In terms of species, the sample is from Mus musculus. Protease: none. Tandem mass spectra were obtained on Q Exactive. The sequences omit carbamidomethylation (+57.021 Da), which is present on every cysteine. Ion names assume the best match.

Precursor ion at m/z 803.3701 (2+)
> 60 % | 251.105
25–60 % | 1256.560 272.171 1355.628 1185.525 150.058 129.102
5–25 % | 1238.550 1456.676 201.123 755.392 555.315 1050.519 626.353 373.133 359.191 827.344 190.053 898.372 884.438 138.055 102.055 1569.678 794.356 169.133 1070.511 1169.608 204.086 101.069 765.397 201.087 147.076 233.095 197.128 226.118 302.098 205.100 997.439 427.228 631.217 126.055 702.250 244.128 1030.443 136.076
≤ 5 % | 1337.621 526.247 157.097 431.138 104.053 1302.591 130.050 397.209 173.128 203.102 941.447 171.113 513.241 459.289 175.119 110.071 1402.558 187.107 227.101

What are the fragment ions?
{"y1+": 150.058, "y2+": 251.105, "b3+": 359.191, "b5+": 555.315, "b6+": 626.353, "b7+": 755.392, "b8+": 884.438, "b9+": 941.447, "b11+": 1185.525, "b12+": 1256.560, "b13+": 1355.628, "b14+": 1456.676, "y2-H2O+": 233.095, "b12-H2O+": 1238.550, "b13-H2O+": 1337.621, "prec-H2O++": 794.356, "int(PV-CO)": 169.133, "int(VA)": 171.113, "int(VT-CO)": 173.128, "int(PV)": 197.128, "int(AE)": 201.087, "int(VT)": 201.123, "int(EP)": 227.101, "int(GED)": 302.098, "int(GEDA)": 373.133, "int(EPVA)": 397.209, "int(EGED)": 431.138, "int(PVAEE)": 526.247, "Imm-E": 102.055, "Imm-M": 104.053}

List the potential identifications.
KTEPVAEEGEDAVTM
Certainty: near certain

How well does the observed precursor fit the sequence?
Since the calculated m/z is 803.3693, the error works out to +1.0 ppm.

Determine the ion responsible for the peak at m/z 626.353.
m/z 626.353 corresponds to b6+, i.e. the first 6 residues (KTEPVA), charge 1+.

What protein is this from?
Tumor protein D52 (Tpd52, Q62393), residues 49 to 63.